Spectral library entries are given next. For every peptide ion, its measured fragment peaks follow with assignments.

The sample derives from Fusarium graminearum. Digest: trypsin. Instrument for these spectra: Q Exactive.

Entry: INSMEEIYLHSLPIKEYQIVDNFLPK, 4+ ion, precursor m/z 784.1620
• 226.16 0.16 (y2-H2O)
• 228.13 0.35 (b2)
• 242.15 0.12 (internal QI)
• 244.17 1.00 (y2)
• 259.09 0.14 (internal EE)
• 297.16 0.10 (b3-H2O)
• 315.17 0.17 (b3)
• 353.18 0.30
• 477.17 0.12 (internal SMEE)
• 589.30 0.14
• 618.36 0.12 (y5)
• 733.39 0.14 (y6)
• 827.46 0.18
• 832.46 0.30 (y7)
• 852.47 0.18 (y14++)
• 872.48 0.16
• 884.99 0.21 (b15++)
• 885.47 0.12
• 940.49 0.17 (y23+++)
• 945.55 0.25 (y8)
• 949.01 0.26
• 967.49 0.12
• 969.50 0.14 (y24+++)
• 1003.48 0.12
• 1005.54 0.18
• 1021.06 0.14 (y17++)
• 1021.56 0.20 (y17++ M+1)
• 1056.07 0.52
• 1056.57 0.74 (y9-NH3)
• 1073.60 0.17 (y9)
• 1159.13 0.12 (y19++)
• 1185.57 0.11
• 1186.56 0.12
• 1236.68 0.20 (y10)
• 1237.66 0.12
• 1299.61 0.12 (b11-H2O)
• 1345.73 0.11
• 1347.69 0.10 (y11-H2O)
• 1365.71 0.16 (y11)
• 1704.94 0.12
ID confidence: almost certain

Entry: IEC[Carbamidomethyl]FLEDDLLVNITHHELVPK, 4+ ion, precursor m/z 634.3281
• 214.12 0.07 (internal VN)
• 215.14 0.17 (a2)
• 226.16 0.15 (y2-H2O)
• 227.07 0.06
• 243.13 0.18 (b2)
• 244.17 1.00 (y2)
• 272.07 0.06
• 280.11 0.22 (internal C[Carbamidomethyl]F-CO)
• 308.11 0.13 (internal C[Carbamidomethyl]F)
• 327.20 0.07 (internal LVN)
• 343.23 0.07 (y3)
• 403.17 0.23 (b3)
• 419.14 0.09 (internal EC[Carbamidomethyl]F-H2O)
• 421.19 0.10 (internal C[Carbamidomethyl]FL)
• 437.15 0.09 (internal EC[Carbamidomethyl]F)
• 459.22 0.08
• 473.19 0.06 (internal LEDD)
• 479.26 0.07 (internal HELV)
• 537.31 0.07 (y9++)
• 550.23 0.21 (b4)
• 594.33 0.21 (y10++)
• 616.32 0.06
• 618.30 0.07
• 643.87 0.22 (y11++)
• 663.32 0.11 (b5)
• 700.41 0.14 (y12++)
• 717.37 0.11
• 722.42 0.06 (y6)
• 780.29 0.06
• 831.41 0.10
• 845.43 0.07
• 859.48 0.07 (y7)
• 871.96 0.08
• 944.50 0.32
• 960.53 0.10 (y8)
• 1022.42 0.16 (b8)
• 1043.57 0.23
• 1057.58 0.08 (y18-H2O++)
• 1156.64 0.11
• 1187.66 0.08 (y10)
ID confidence: almost certain

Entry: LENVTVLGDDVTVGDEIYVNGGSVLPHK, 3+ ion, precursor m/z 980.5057
• 214.12 0.14 (internal NV)
• 215.14 0.26 (a2)
• 235.12 0.31 (internal PH)
• 243.13 0.42 (b2)
• 244.09 0.12 (internal EN)
• 284.17 0.17 (y2)
• 288.08 0.11 (internal GDD)
• 297.16 0.20
• 357.18 0.63 (b3)
• 363.21 0.11 (y3-H2O)
• 381.23 1.00 (y3)
• 396.23 0.14
• 401.17 0.21 (internal LGDD)
• 428.25 0.24 (a4)
• 456.25 0.18 (b4)
• 470.19 0.13
• 494.31 0.21 (y4)
• 539.28 0.21 (b5-H2O)
• 557.29 0.15 (b5)
• 569.26 0.13
• 583.27 0.18
• 638.35 0.25 (b6-H2O)
• 639.35 0.12
• 656.36 0.16 (b6)
• 682.34 0.17
• 700.35 0.14
• 769.46 0.11 (b7)
• 783.39 0.11
• 794.46 0.33 (y8)
• 908.50 0.63 (y9)
• 1007.57 0.46 (y10)
• 1170.63 0.70 (y11)
• 1283.71 0.21 (y12)
• 1412.76 0.13 (y13)
• 1426.66 0.15
• 1527.79 0.14 (y14)
• 1567.80 0.11 (y15-NH3)
• 1584.81 0.86 (y15)
• 1683.88 0.24 (y16)
• 1784.93 0.28 (y17)
ID confidence: almost certain

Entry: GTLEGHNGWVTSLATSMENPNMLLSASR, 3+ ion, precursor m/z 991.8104
• 212.10 0.08 (internal NP)
• 262.15 0.08 (y2)
• 333.19 0.08 (y3)
• 343.14 0.05 (internal PNM)
• 420.22 0.30 (y4)
• 494.77 0.09 (y9++)
• 526.25 0.05 (b10++)
• 533.31 0.22 (y5)
• 602.28 0.08
• 611.29 0.09 (b12-H2O++)
• 646.39 0.16 (y6)
• 667.83 0.07 (b13-H2O++)
• 709.33 0.07 (b7)
• 712.35 0.05 (b14++)
• 766.35 0.05 (b8)
• 777.44 0.12 (y7)
• 891.48 0.11 (y8)
• 924.43 0.06 (a9)
• 952.43 0.19 (b9)
• 971.51 0.05
• 988.53 1.00 (y9)
• 1023.51 0.04 (a10)
• 1051.50 0.23 (b10)
• 1102.57 0.52 (y10)
• 1134.54 0.06 (b11-H2O)
• 1152.55 0.09 (b11)
• 1213.60 0.05 (y11-H2O)
• 1214.59 0.07 (y11-NH3)
• 1221.57 0.13 (b12-H2O)
• 1231.61 0.48 (y11)
• 1239.58 0.09 (b12)
• 1242.58 0.06
• 1334.64 0.07 (b13-H2O)
• 1352.66 0.09 (b13)
• 1362.65 0.23 (y12)
• 1423.70 0.12 (b14)
• 1432.67 0.05 (y13-NH3)
• 1449.69 0.23 (y13)
• 1550.74 0.23 (y14)
• 1621.77 0.12 (y15)
ID confidence: almost certain

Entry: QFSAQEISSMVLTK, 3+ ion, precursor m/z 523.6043
• 120.08 0.09 (imm F)
• 129.10 0.08 (y1-H2O)
• 147.11 0.13 (y1)
• 197.13 0.08 (internal LT-H2O)
• 215.14 0.09 (internal LT)
• 219.08 0.07 (internal SM)
• 231.11 0.16
• 241.08 0.18
• 248.14 0.09 (a2)
• 248.16 0.30 (y2)
• 258.11 0.14
• 276.13 0.15 (b2)
• 287.13 0.08 (internal SAQ)
• 288.10 0.14 (internal SSM-H2O)
• 306.11 0.18 (internal SSM)
• 318.15 0.08 (internal SMV)
• 346.14 0.12 (b3-NH3)
• 361.24 0.32 (y3)
• 363.17 0.09 (b3)
• 377.19 0.07
• 398.18 0.07
• 399.17 0.12
• 405.18 0.23 (internal SSMV)
• 416.19 0.20 (b4-H2O)
• 417.18 0.11 (b4-NH3)
• 434.20 0.19 (b4)
• 451.23 0.13
• 460.31 0.17 (y4)
• 518.27 0.08
• 544.25 0.17 (b5-H2O)
• 545.24 0.10 (b5-NH3)
• 562.26 0.15 (b5)
• 591.35 0.16 (y5)
• 673.29 0.26 (b6-H2O)
• 674.28 0.18 (b6-NH3)
• 678.39 0.28 (y6)
• 691.31 0.24 (b6)
• 747.41 0.08 (y7-H2O)
• 765.42 1.00 (y7)
• 878.50 0.08 (y8)
ID confidence: almost certain